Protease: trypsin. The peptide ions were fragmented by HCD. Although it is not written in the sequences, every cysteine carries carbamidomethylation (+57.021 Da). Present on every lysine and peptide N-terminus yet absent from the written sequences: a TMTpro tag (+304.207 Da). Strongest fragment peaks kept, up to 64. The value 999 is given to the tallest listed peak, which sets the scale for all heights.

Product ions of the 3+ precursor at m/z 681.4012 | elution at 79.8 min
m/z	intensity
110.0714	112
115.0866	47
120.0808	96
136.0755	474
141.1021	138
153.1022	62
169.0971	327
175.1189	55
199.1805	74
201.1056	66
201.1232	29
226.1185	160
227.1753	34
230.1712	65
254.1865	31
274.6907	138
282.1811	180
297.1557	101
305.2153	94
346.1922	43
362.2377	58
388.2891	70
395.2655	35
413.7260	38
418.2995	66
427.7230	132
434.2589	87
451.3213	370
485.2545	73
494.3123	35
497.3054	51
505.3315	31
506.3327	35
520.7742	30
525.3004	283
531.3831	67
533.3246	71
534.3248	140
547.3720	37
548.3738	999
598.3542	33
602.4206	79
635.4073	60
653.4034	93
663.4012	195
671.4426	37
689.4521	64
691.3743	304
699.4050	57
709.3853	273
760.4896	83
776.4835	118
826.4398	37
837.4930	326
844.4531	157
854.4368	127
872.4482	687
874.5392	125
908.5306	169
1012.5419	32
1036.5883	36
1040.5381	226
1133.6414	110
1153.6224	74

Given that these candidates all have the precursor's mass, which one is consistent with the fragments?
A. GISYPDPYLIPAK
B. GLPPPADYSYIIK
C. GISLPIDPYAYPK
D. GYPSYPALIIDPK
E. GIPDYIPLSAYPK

Candidate D, GYPSYPALIIDPK. Count the b and y ions that match: 2 for A, 2 for B, 4 for C, 11 for D and 4 for E.

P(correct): 99%
Peak assignments: 136.08 immonium Y, 141.10 int(PA-CO), 169.10 int(PA), 199.18 int(LI-CO), 227.18 int(LI), 274.69 y2 2+, 282.18 int(PAL), 305.22 tag ion, 362.24 b1, 395.27 int(PALI), 451.32 y1, 497.31 a2, 525.30 b2, 548.37 y2, 663.40 y3, 691.37 b4-H2O, 709.39 b4, 776.48 y4, 844.45 a5, 854.44 b5-H2O, 872.45 b5, 1012.54 a7, 1040.54 b7, 1153.62 b8